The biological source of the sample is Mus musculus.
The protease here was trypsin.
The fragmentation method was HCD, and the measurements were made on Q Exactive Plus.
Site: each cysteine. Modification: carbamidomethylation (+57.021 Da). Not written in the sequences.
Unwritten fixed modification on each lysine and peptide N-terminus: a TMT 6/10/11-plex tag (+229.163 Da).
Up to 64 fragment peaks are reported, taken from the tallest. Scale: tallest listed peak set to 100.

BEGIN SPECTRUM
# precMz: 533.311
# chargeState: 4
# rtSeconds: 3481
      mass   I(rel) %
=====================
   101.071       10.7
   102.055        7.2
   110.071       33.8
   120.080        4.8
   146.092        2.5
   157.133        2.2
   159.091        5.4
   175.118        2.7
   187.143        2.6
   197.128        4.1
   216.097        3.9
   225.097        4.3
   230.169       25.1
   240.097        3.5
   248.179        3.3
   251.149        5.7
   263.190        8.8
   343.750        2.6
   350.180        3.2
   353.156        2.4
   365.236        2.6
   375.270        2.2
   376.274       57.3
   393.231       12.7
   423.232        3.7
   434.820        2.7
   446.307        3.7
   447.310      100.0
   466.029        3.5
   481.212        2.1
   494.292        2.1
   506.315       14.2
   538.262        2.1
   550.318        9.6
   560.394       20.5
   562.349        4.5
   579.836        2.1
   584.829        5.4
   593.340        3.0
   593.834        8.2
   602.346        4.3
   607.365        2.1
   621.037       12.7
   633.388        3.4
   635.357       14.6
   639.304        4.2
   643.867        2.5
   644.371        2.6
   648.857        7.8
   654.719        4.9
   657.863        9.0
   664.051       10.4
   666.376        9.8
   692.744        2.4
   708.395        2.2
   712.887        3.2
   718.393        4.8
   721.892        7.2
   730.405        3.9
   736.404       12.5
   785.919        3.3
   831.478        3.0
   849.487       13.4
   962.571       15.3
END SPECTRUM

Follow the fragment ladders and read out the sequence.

Precursor (4+) at m/z 533.311: neutral mass 2129.215 Da.

y ladder, read from the C-terminal end, beginning with water plus a proton (19.018):
y1 376.274: +357.256 = K(+229.16)
y2 447.310: +71.036 = A
y3 560.394: +113.084 = L/I
MH+ minus the last y ion: 1569.83 = a stretch that the mass alone does not identify

b ladder, starting at 1.007 for a proton, read from the N-terminus:
b1 393.231: +392.224 = Y with the terminal +229.16
b2 506.315: +113.084 = L/I
b3 635.357: +129.042 = E
b4 736.404: +101.047 = T
b5 849.487: +113.083 = L/I
b6 962.571: +113.084 = L/I

Across the two ladders, b 962.571 to the complement of y 560.394: 608.26 = a stretch that the mass alone does not identify

From these steps alone: YLETLL(608.26 Da)LAK. L stands for leucine or isoleucine, which have the same mass.

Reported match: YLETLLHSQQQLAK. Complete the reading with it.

608.26 Da is HSQQQ, whose residues add up to 608.267.
Whole peptide: calculated 2129.225 Da, measured 2129.215.

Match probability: 99%
Annotated peaks: y(1) 376.274; y(2) 447.310; y(3) 560.394; y(8) 2+ 584.829; b(1) 393.231; b(2) 506.315; b(3) 635.357; b(4) 736.404; b(5) 849.487; b(6) 962.571; b(7) 2+ 550.318; b(8) 2+ 593.834; b(9) 2+ 657.863; b(10) 2+ 721.892; b(11) 2+ 785.919; b(4)-H2O 718.393; b(5)-H2O 831.478; b(9)-H2O 2+ 648.857; b(10)-H2O 2+ 712.887; a(1) 365.236; a(3) 607.365; internal SQ 216.097; internal HS 225.097; internal LH 251.149; internal HSQ 353.156; internal HSQQ 481.212; Imm-Q 101.071; Imm-E 102.055; Imm-H 110.071; tag ion 230.169